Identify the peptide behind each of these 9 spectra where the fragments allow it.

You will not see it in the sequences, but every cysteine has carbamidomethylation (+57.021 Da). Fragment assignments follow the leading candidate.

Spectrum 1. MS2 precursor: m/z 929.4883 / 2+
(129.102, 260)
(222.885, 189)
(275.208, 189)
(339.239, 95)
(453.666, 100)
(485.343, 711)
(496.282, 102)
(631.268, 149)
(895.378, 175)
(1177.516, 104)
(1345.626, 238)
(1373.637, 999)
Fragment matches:
| m/z | ion |
|---|---|
| 129.102 | y1-H2O |
| 275.208 | y2 |
| 339.239 | internal PLK |
| 485.343 | y4 |
| 631.268 | b5 |
| 895.378 | b7 |
| 1177.516 | b10 |
| 1373.637 | b12 |
First choice: MRPMDYTPGQPVPLKK
Certainty: 0.90
Calculated monoisotopic mass: 1856.9641 Da; Explained intensity: 81%; From protein: 4Fe-4S ferredoxin iron-sulfur binding domain protein (NVIE_020610, A0A060HLF0); Measured neutral mass: 1856.962 Da; Order not shown by the fragments: M1-D5, Y6-T7, P8-Q10, P11-V12, P13-L14

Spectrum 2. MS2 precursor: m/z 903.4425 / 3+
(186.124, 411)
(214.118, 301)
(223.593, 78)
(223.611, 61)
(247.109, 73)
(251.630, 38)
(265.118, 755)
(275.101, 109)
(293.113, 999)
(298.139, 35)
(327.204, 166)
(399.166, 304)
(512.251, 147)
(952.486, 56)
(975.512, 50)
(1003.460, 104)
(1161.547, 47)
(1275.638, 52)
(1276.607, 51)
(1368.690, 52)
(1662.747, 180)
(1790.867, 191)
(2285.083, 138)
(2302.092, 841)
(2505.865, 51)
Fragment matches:
| m/z | ion |
|---|---|
| 186.124 | internal KG |
| 265.118 | a2 |
| 275.101 | b2-H2O |
| 293.113 | b2 |
| 399.166 | internal PDW |
| 512.251 | internal LPDW |
| 952.486 | y16 2+ |
| 975.512 | y7 |
| 1161.547 | y9 |
| 1662.747 | y14 |
| 1790.867 | y15 |
| 2285.083 | y19-NH3 |
| 2302.092 | y19 |
First choice: EYLPDWLKGMAQNGESYQFFRK picked at isotope +1
Certainty: 0.90
Calculated monoisotopic mass: 2706.2901 Da; Explained intensity: 80%; From protein: Putative CPISPR-associated protein (NVIE_017360, A0A060HKK0); Measured neutral mass: 2707.306 Da (M+1 peak); Order not shown by the fragments: E1-Y2, P4-W6, G9-N13, G14-E15, S16-K22

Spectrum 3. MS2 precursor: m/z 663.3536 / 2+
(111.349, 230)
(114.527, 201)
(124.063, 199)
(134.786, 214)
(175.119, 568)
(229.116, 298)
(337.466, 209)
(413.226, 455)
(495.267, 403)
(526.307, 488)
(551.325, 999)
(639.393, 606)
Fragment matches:
| m/z | ion |
|---|---|
| 175.119 | y1 |
| 229.116 | b2 |
| 413.226 | y3 |
| 526.307 | y4 |
| 639.393 | y5 |
First choice: IDGNNTAILTHR picked at isotope +1
Certainty: 0.90
Calculated monoisotopic mass: 1323.6895 Da; Explained intensity: 50%; From protein: Glutamate--tRNA ligase (gltX, A0A060HN78); Measured neutral mass: 1324.693 Da (M+1 peak); Order not shown by the fragments: I1-D2, G3-A7, T10-H11

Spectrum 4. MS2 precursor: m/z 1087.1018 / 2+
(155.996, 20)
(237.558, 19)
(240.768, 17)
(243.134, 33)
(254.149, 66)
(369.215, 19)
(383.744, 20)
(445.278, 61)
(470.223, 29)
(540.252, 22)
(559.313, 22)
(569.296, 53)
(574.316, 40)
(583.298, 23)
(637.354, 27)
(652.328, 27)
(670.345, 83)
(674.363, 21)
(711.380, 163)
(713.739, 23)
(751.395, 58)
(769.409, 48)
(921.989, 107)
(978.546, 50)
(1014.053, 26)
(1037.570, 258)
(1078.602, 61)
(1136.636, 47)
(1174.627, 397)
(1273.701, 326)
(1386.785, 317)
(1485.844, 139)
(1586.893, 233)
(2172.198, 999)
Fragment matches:
| m/z | ion |
|---|---|
| 243.134 | internal LE |
| 254.149 | b3-H2O |
| 445.278 | y4 |
| 470.223 | b5-H2O |
| 569.296 | b6-H2O |
| 574.316 | y5 |
| 637.354 | y11 2+ |
| 670.345 | b7-H2O |
| 711.380 | y6 |
| 769.409 | b8-H2O |
| 921.989 | b17 2+ |
| 978.546 | b18 2+ |
| 1014.053 | b19 2+ |
| 1037.570 | y9 |
| 1078.602 | parent-NH3 2+ |
| 1136.636 | b11 |
| 1174.627 | y10 |
| 1273.701 | y11 |
| 1386.785 | y12 |
| 1485.844 | y13 |
| 1586.893 | y14 |
First choice: ASLESVTVIVHGK(ac)VHENLAK
Certainty: 0.85
Calculated monoisotopic mass: 2172.1903 Da; Explained intensity: 67%; From protein: Uncharacterized protein (NVIE_014250, A0A060HK41); Measured neutral mass: 2172.189 Da; Order not shown by the fragments: A1-V6, G12-V14

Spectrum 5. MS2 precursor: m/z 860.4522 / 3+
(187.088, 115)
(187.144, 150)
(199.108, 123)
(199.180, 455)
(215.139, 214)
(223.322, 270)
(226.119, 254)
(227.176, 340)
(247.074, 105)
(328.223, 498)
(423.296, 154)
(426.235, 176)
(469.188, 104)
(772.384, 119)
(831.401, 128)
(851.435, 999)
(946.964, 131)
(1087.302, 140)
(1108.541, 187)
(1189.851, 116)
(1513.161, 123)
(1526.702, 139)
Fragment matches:
| m/z | ion |
|---|---|
| 187.144 | internal IT-CO |
| 199.108 | internal PT |
| 199.180 | a2 |
| 215.139 | internal IT |
| 227.176 | b2 |
| 328.223 | b3 |
| 423.296 | b4-H2O |
| 426.235 | internal PTNL |
| 851.435 | y7 |
| 1108.541 | y10 |
First choice: LITIMNPTNLIM(ox)VAADPHEIAER picked at isotope +1
Certainty: 0.55
Measured neutral mass: 2578.335 Da (M+1 peak)

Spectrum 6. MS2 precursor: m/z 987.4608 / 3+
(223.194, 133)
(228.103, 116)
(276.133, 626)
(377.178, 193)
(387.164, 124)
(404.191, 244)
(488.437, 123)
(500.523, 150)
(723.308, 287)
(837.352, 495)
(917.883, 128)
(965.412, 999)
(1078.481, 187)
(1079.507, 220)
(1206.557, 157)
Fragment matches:
| m/z | ion |
|---|---|
| 276.133 | b2 |
| 377.178 | y3 |
| 387.164 | b3-NH3 |
| 404.191 | b3 |
| 723.308 | y6 |
| 837.352 | y7 |
| 965.412 | y8 |
| 1078.481 | y9 |
| 1206.557 | y10 |
First choice: FQQIQQW(ox)YSNGQTQQLQNSMQSDR picked at isotope +1
Certainty: 0.40
Measured neutral mass: 2959.361 Da (M+1 peak)

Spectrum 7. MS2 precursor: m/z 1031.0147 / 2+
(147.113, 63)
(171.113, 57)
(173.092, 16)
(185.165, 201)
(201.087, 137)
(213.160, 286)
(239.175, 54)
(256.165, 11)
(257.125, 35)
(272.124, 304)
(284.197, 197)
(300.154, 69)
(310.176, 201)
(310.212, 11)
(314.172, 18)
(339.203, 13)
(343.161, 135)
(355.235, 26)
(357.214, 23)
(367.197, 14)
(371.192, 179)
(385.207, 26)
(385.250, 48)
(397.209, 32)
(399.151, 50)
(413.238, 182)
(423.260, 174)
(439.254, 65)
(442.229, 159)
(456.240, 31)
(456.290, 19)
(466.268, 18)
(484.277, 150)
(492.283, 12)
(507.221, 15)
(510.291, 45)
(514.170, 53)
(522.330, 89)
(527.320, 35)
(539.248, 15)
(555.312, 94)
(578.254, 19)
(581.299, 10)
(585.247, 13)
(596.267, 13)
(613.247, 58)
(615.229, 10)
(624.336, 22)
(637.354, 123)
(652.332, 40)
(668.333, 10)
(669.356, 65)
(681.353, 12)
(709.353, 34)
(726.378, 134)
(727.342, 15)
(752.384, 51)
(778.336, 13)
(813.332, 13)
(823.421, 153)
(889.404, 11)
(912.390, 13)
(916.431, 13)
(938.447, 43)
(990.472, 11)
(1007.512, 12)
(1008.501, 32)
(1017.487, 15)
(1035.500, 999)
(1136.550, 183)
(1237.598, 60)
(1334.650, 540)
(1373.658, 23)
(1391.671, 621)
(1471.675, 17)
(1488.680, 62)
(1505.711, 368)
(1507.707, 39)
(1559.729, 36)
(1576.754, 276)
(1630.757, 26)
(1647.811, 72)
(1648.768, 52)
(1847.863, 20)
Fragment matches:
| m/z | ion |
|---|---|
| 147.113 | y1 |
| 171.113 | internal VA |
| 173.092 | internal AE-CO |
| 185.165 | a2 |
| 201.087 | internal AE |
| 213.160 | b2 |
| 257.125 | internal AAN |
| 272.124 | internal AEA |
| 284.197 | b3 |
| 300.154 | internal VAE |
| 310.176 | y2 |
| 343.161 | internal AEAA |
| 371.192 | internal VAEA |
| 397.209 | internal PTTP |
| 399.151 | internal PDAD |
| 413.238 | b4 |
| 423.260 | y3 |
| 466.268 | b5-H2O |
| 484.277 | b5 |
| 522.330 | y4 |
| 527.320 | a6 |
| 555.312 | b6 |
| 613.247 | internal PDADDV |
| 637.354 | y5 |
| 652.332 | b7-NH3 |
| 669.356 | b7 |
| 709.353 | b8-NH3 |
| 726.378 | b8 |
| 752.384 | y6 |
| 823.421 | b9 |
| 938.447 | y8 |
| 1007.512 | b11-H2O |
| 1008.501 | b11-NH3 |
| 1017.487 | y9-H2O |
| 1035.500 | y9 |
| 1136.550 | y10 |
| 1237.598 | b13 |
| 1334.650 | y12 |
| 1373.658 | y13-H2O |
| 1391.671 | y13 |
| 1488.680 | y14-NH3 |
| 1505.711 | y14 |
| 1559.729 | y15-NH3 |
| 1576.754 | y15 |
| 1630.757 | y16-NH3 |
| 1847.863 | y18 |
First choice: IVAEAANGPTTPDADDVLYK picked at isotope +1
Certainty: 0.99
Calculated monoisotopic mass: 2059.0110 Da; Explained intensity: 87%; From protein: Glutamate dehydrogenase (gdhA, A0A060HPJ2); Measured neutral mass: 2060.015 Da (M+1 peak); Order not shown by the fragments: I1-V2

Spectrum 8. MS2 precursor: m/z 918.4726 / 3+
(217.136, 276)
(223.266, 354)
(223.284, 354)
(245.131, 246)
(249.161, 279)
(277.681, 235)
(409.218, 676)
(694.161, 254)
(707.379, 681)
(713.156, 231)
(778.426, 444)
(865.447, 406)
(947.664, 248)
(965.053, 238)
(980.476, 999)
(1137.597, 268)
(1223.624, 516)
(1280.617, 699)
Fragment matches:
| m/z | ion |
|---|---|
| 409.218 | y3 |
| 707.379 | y6 |
| 778.426 | y7 |
| 865.447 | y8 |
| 980.476 | y9 |
| 1280.617 | y13 |
First choice: M(ox)IVNSLSWVIGGAQGSGVDSAANIFSR picked at isotope +1
Certainty: 0.55
Other candidates: MIVNSLSW(ox)VIGGAQGSGVDSAANIFSR picked at isotope +1, 0.30
The site of the modification is ambiguous.
From protein: 2-oxoacid oxidoreductase (ferredoxin) (NVIE_029480, A0A060HUY1); Measured neutral mass: 2752.396 Da (M+1 peak)

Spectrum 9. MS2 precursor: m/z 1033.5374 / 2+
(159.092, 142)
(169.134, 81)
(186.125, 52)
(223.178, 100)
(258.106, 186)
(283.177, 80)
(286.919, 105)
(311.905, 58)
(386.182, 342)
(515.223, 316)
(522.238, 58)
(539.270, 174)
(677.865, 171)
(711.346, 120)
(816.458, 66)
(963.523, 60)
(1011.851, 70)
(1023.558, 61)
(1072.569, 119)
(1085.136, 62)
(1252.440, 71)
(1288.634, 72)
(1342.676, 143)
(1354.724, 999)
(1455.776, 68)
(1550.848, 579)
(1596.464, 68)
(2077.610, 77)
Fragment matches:
| m/z | ion |
|---|---|
| 159.092 | Imm-W |
| 186.125 | internal GK |
| 283.177 | internal PGK |
| 386.182 | b3 |
| 515.223 | b4 |
| 522.238 | y4-NH3 |
| 539.270 | y4 |
| 677.865 | y12 2+ |
| 711.346 | b6 |
| 1072.569 | y9 |
| 1342.676 | b12 |
| 1354.724 | y12 |
| 1550.848 | y14 |
First choice: WAQEPVPGKFTTALFNMK picked at isotope +1
Certainty: 0.90
Calculated monoisotopic mass: 2064.0503 Da; Explained intensity: 73%; From protein: ferredoxin--NADP(+) reductase (NVIE_017400, A0A060HS70); Measured neutral mass: 2065.060 Da (M+1 peak); Order not shown by the fragments: W1-Q3, P5-V6, P7-K9, F10-T12, A13-L14, F15-K18

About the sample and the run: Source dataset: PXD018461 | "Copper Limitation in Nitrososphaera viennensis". The sample material stems from Nitrososphaera viennensis EN76. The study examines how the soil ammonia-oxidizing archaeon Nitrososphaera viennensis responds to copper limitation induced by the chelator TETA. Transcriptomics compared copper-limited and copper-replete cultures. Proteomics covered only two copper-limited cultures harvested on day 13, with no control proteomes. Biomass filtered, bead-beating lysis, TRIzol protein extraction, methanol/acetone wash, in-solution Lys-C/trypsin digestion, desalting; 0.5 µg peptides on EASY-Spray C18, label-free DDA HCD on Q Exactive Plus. Proteins were subjected to digestion with trypsin. The data come from Q Exactive Plus. Note that fragments of known charge are reported as if singly charged.